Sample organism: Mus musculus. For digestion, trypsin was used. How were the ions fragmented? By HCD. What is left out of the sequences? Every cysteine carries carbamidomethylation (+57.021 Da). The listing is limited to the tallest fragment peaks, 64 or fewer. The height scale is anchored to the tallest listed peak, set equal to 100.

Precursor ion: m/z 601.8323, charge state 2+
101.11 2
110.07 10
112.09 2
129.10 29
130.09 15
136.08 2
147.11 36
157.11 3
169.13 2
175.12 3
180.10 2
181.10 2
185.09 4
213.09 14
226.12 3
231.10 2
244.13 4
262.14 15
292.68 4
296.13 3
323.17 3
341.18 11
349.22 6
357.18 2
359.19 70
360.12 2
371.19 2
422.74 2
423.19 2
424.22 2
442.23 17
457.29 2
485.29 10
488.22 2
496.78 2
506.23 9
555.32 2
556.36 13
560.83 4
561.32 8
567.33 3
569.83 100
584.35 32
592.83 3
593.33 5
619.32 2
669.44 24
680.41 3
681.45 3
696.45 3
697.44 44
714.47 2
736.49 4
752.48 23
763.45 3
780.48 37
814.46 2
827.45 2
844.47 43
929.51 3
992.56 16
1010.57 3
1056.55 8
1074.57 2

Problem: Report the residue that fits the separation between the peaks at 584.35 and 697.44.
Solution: The match is leucine or isoleucine (L/I): gap 113.09, residue mass 113.08.

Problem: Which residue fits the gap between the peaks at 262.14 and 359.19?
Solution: They sit 97.05 apart, and that matches proline (P) (residue mass 97.05).

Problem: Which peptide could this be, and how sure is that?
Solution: RVTQVIM(ox)PDK [very high]

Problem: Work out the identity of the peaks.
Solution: 101.11 (Imm-K); 112.09 (Imm-R-NH3); 129.10 (y1-H2O); 130.09 (y1-NH3); 147.11 (y1); 185.09 (PD-CO internal); 213.09 (PD internal); 244.13 (y2-H2O); 262.14 (y2); 292.68 (b5^2); 341.18 (y3-H2O); 349.22 (b6^2); 359.19 (y3); 360.12 (M(ox)PD internal); 422.74 (b7^2); 442.23 (y4-CH4SO); 457.29 (a4); 485.29 (b4); 488.22 (y4-H2O); 506.23 (y4); 555.32 (y5-CH4SO); 556.36 (a5); 567.33 (b5-NH3); 569.83 (parent-CH4SO^2); 584.35 (b5); 592.83 (parent-H2O^2); 593.33 (parent-NH3^2); 619.32 (y5); 669.44 (a6); 680.41 (b6-NH3); 697.44 (b6); 780.48 (b7-CH4SO); 827.45 (b7-NH3); 844.47 (b7); 992.56 (b9-CH4SO); 1056.55 (b9)

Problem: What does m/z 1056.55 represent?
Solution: The signal at m/z 1056.55 corresponds to b9, namely the first 9 residues (RVTQVIMPD), charge 1+.

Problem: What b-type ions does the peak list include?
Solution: b4, b5, b6, b7 and b9.